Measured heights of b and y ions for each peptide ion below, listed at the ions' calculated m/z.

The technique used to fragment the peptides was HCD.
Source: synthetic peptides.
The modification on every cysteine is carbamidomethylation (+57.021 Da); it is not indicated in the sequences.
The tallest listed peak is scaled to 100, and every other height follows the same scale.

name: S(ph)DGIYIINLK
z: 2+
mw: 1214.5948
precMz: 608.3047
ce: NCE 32
mz: [147.113, 260.197, 283.033, 340.054, 374.240, 453.138, 487.324, 600.408, 763.471, 876.555, 933.577, 1048.604]
abundance: [13, 8, 6, 8, 21, 4, 30, 26, 100, 25, 7, 3]
ion: ["y1", "y2", "b2", "b3", "y3", "b4", "y4", "y5", "y6", "y7", "y8", "y9"]

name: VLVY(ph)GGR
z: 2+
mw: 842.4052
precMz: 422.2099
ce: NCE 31
mz: [175.119, 213.160, 232.140, 289.162, 316.134, 372.676, 532.192, 631.260, 744.344]
abundance: [5, 23, 1, 9, 11, 7, 47, 100, 22]
ion: ["y1", "b2", "y2", "y3", "y5^2", "y6^2", "y4", "y5", "y6"]

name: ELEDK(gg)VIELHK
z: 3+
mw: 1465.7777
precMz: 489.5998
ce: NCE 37
mz: [147.113, 199.132, 243.134, 284.172, 320.195, 369.729, 372.177, 397.256, 471.251, 490.798, 526.298, 548.311, 612.833, 639.382, 729.341, 738.451, 828.410, 980.589, 1095.616]
abundance: [23, 1, 21, 99, 7, 1, 2, 51, 1, 6, 89, 4, 2, 100, 1, 35, 2, 1, 2]
ion: ["y1", "y3^2", "b2", "y2", "y5^2", "y6^2", "b3", "y3", "b7^2", "y7^2", "y4", "y8^2", "y9^2", "y5", "b5", "y6", "b6", "y7", "y8"]

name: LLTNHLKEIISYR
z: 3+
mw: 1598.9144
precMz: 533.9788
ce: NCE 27
mz: [175.119, 227.175, 425.214, 454.764, 475.277, 511.306, 531.819, 538.298, 579.325, 579.835, 588.361, 636.857, 651.382, 687.380, 692.409, 743.922, 780.425, 820.504, 908.520, 949.547, 1021.604, 1062.631]
abundance: [3, 15, 15, 2, 6, 2, 7, 19, 2, 8, 2, 7, 8, 100, 2, 36, 10, 2, 6, 3, 3, 1]
ion: ["y1", "b2", "y3", "y7^2", "b8^2", "y8^2", "b9^2", "y4", "b5", "y9^2", "b10^2", "y10^2", "y5", "y11^2", "b6", "y12^2", "y6", "b7", "y7", "b8", "y8", "b9"]

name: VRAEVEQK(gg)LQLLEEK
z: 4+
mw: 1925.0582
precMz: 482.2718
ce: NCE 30
mz: [147.113, 228.632, 256.177, 259.645, 276.155, 342.687, 405.198, 456.257, 518.282, 527.786, 555.325, 557.827, 584.328, 631.366, 648.357, 684.367, 686.378, 704.899, 759.425, 812.426, 872.509]
abundance: [28, 7, 11, 7, 33, 6, 37, 100, 64, 23, 72, 15, 20, 62, 22, 40, 6, 8, 17, 31, 12]
ion: ["y1", "b4^2", "b2", "y4^2", "y2", "b6^2", "y3", "b4", "y4", "b8^2", "b5", "y8^2", "b9^2", "y5", "b10^2", "b6", "y10^2", "b11^2", "y6", "b7", "y7"]

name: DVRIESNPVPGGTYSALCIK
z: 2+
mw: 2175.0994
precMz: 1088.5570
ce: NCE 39
mz: [147.113, 215.103, 260.197, 371.204, 420.228, 484.288, 533.312, 604.349, 613.330, 691.381, 700.362, 814.405, 854.444, 911.458, 1010.527, 1012.513, 1069.535, 1164.601, 1166.587, 1221.622, 1322.670]
abundance: [23, 5, 21, 11, 40, 2, 17, 7, 14, 6, 9, 60, 2, 17, 100, 2, 3, 3, 14, 3, 3]
ion: ["y1", "b2", "y2", "b3", "y3", "b4", "y4", "y5", "b5", "y6", "b6", "b7", "y7", "b8", "b9", "y9", "y10", "b11", "y11", "b12", "b13"]

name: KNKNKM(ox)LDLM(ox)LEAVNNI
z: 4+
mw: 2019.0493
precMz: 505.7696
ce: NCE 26
mz: [132.102, 246.145, 360.188, 367.874, 416.886, 437.252, 454.581, 485.283, 494.766, 497.595, 521.274, 530.293, 551.308, 554.297, 592.311, 624.826, 630.326, 631.325, 681.368, 745.889, 772.420, 781.407, 830.942, 887.963, 889.463]
abundance: [34, 9, 5, 3, 49, 2, 13, 3, 10, 35, 47, 5, 43, 4, 8, 95, 14, 7, 44, 32, 11, 100, 32, 24, 3]
ion: ["y1", "y2", "y3", "b9^3", "b10^3", "b7^2", "b11^3", "b4", "b8^2", "b12^3", "b13^3", "y5", "b9^2", "b14^3", "b15^3", "b10^2", "b16^3", "y16^3", "b11^2", "b12^2", "y7", "b13^2", "b14^2", "b15^2", "y15^2"]

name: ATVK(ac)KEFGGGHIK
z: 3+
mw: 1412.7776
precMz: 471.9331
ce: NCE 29
mz: [147.113, 173.092, 256.153, 260.197, 284.664, 358.198, 397.256, 454.277, 486.767, 511.299, 568.320, 571.819, 577.801, 621.354, 634.343, 671.878, 699.404, 715.389, 844.431, 846.472, 972.526, 1142.632]
abundance: [14, 27, 3, 9, 5, 5, 2, 4, 18, 13, 48, 100, 2, 78, 2, 27, 9, 23, 24, 2, 23, 2]
ion: ["y1", "b2", "y5^2", "y2", "y6^2", "y7^2", "y3", "y4", "y9^2", "y5", "y6", "y10^2", "b11^2", "y11^2", "b12^2", "y12^2", "b6", "y7", "y8", "b7", "y9", "y10"]

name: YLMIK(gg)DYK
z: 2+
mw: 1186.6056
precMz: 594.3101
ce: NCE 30
mz: [147.113, 277.155, 310.176, 408.195, 425.203, 456.236, 512.778, 667.341, 763.417, 780.425, 878.444, 911.466, 1024.550]
abundance: [7, 52, 21, 9, 11, 6, 3, 34, 1, 38, 3, 100, 15]
ion: ["y1", "b2", "y2", "b3", "y3", "y6^2", "y7^2", "y4", "b5", "y5", "b6", "y6", "y7"]

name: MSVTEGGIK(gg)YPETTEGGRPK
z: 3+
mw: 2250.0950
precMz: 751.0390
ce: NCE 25
mz: [219.080, 318.148, 372.704, 419.196, 514.310, 536.275, 617.807, 643.352, 738.876, 744.400, 795.418, 823.928, 845.448, 852.439, 916.961, 967.484, 1017.019, 1017.503, 1060.535, 1071.543, 1180.567]
abundance: [13, 7, 5, 10, 8, 26, 10, 8, 17, 9, 12, 15, 12, 74, 48, 100, 29, 28, 34, 27, 10]
ion: ["b2", "b3", "y7^2", "b4", "y5", "y10^2", "y11^2", "y6", "y12^2", "y7", "y13^2", "y14^2", "y8", "y15^2", "y16^2", "y17^2", "y18^2", "b9", "y19^2", "y10", "b10"]

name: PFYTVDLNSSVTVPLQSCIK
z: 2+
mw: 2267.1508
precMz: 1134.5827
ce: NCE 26
mz: [245.128, 408.192, 420.228, 507.260, 509.239, 608.308, 635.318, 723.335, 836.419, 845.455, 944.523, 950.462, 1012.522, 1037.494, 1045.571, 1124.526, 1144.639, 1223.594, 1231.672, 1318.703, 1324.642, 1423.710, 1432.746, 1545.830, 1660.857]
abundance: [5, 7, 3, 6, 6, 5, 3, 12, 5, 100, 10, 4, 1, 4, 19, 2, 7, 5, 8, 9, 4, 8, 9, 4, 5]
ion: ["b2", "b3", "y3", "y4", "b4", "b5", "y5", "b6", "b7", "y7", "y8", "b8", "y18^2", "b9", "y9", "b10", "y10", "b11", "y11", "y12", "b12", "b13", "y13", "y14", "y15"]